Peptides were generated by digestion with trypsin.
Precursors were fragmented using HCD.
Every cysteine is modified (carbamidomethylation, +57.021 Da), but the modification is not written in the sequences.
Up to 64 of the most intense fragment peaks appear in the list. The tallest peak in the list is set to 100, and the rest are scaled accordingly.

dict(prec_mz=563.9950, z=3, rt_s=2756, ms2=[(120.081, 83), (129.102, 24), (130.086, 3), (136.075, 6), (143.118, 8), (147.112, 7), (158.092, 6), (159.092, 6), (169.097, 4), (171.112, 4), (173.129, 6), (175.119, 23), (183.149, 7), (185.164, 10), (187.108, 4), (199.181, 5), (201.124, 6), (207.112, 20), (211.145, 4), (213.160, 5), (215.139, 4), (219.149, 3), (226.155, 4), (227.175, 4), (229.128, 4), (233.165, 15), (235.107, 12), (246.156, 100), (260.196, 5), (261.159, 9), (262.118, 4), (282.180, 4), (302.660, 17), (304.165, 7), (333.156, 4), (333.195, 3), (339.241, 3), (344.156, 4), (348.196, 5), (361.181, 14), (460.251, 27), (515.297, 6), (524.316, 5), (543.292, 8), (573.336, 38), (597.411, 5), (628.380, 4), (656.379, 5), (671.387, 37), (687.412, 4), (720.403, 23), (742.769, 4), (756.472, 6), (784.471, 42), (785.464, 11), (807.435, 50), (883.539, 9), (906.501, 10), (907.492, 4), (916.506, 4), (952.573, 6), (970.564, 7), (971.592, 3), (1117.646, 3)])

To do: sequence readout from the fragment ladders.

Precursor at m/z 563.9950 and 3+, hence neutral mass 1688.963 Da.

For the y series, read from the C-terminus and start from water plus a proton (19.018):
y1 175.119: +156.101 = R
y2 246.156: +71.037 = A
y3 361.181: +115.025 = D
y4 460.251: +99.070 = V
y5 573.336: +113.085 = L/I
y6 720.403: +147.067 = F
y7 807.435: +87.032 = S
y8 906.501: +99.066 = V
From the final y ion to the full peptide (MH+): 783.47 = residues left unassigned

b series, N-terminal residue first, counted from a proton (1.007):
b2 226.155: +225.148 = possibly K + P
b3 339.241: +113.086 = L/I
b 524.316: +185.075 = possibly A + N, or G + Q
b 671.387: +147.071 = F
b 784.471: +113.084 = L/I
b 883.539: +99.068 = V
b 970.564: +87.025 = S
b 1117.646: +147.082 = F

Sequence with mass gaps: [gap 225.148]L[gap 185.075]FLVSFLVDAR. L is written for L/I.

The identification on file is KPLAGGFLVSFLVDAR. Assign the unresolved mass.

KP weighs 225.148, for the gap of 225.148.
AGG weighs 185.080, for the gap of 185.075.
Peptide mass: 1688.961 Da (calculated).

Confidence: 99%
Peak identities:
m/z 246.16: y2
m/z 120.08: Imm-F
m/z 807.44: y7
m/z 784.47: b8
m/z 573.34: y5
m/z 671.39: b7
m/z 460.25: y4
m/z 720.40: y6
m/z 175.12: y1
m/z 207.11: int SF-CO
m/z 233.17: int FL-CO
m/z 361.18: y3
m/z 235.11: int SF
m/z 906.50: y8
m/z 185.16: int LV-CO
m/z 261.16: int FL
m/z 883.54: b9
m/z 543.29: int PLAGGF
m/z 183.15: int PL-CO
m/z 970.56: b10
m/z 158.09: y1-NH3
m/z 756.47: a8
m/z 213.16: int LV
m/z 524.32: b6
m/z 187.11: int VS
m/z 262.12: int GGF
m/z 333.16: int AGGF
m/z 229.13: y2-NH3
m/z 282.18: int PLA
m/z 344.16: y3-NH3
m/z 169.10: int VS-H2O
m/z 211.15: int PL
m/z 226.16: b2
m/z 1117.65: b11
m/z 339.24: b3